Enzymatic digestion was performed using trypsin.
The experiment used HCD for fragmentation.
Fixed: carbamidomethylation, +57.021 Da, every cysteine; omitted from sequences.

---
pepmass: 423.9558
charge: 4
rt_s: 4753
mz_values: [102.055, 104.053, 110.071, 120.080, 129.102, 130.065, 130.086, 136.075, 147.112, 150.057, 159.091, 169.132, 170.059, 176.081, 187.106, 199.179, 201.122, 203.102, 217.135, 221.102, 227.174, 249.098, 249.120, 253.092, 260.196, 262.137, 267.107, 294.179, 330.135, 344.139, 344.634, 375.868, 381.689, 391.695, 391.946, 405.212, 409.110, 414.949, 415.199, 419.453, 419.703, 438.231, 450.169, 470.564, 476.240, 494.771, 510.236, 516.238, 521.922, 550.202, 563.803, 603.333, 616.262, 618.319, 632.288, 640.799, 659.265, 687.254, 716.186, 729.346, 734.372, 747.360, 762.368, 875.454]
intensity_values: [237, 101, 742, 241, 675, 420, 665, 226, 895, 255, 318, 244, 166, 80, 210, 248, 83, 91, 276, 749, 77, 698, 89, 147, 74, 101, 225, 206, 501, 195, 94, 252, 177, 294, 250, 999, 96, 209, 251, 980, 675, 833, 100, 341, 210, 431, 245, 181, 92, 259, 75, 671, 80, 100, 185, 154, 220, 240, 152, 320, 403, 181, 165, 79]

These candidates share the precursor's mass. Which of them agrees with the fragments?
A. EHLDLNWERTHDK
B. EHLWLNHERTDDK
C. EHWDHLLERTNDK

C (EHWDHLLERTNDK). For the b and y ions, the match counts are 6 for A, 6 for B and 12 for C.

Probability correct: 0.99
Peak labels: a1 at 102.055, immonium H at 110.071, y1-18 at 129.102, y1-17 at 130.086, y1 at 147.112, immonium W at 159.091, internal-LL-28 at 199.179, internal-LL at 227.174, b2-18 at 249.098, internal-DH at 253.092, y2 at 262.137, b2 at 267.107, b5-18^2 at 344.139, y9^3 at 375.868, y6^2 at 381.689, y12^4 at 391.695, y12^4 iso1 at 391.946, p-18^4 at 419.453, p-17^4 at 419.703, y7^2 at 438.231, y11^3 at 476.240, y8^2 at 494.771, b12^3 at 516.238, y12^3 at 521.922, b4-18 at 550.202, b5-18 at 687.254, y6 at 762.368, y7 at 875.454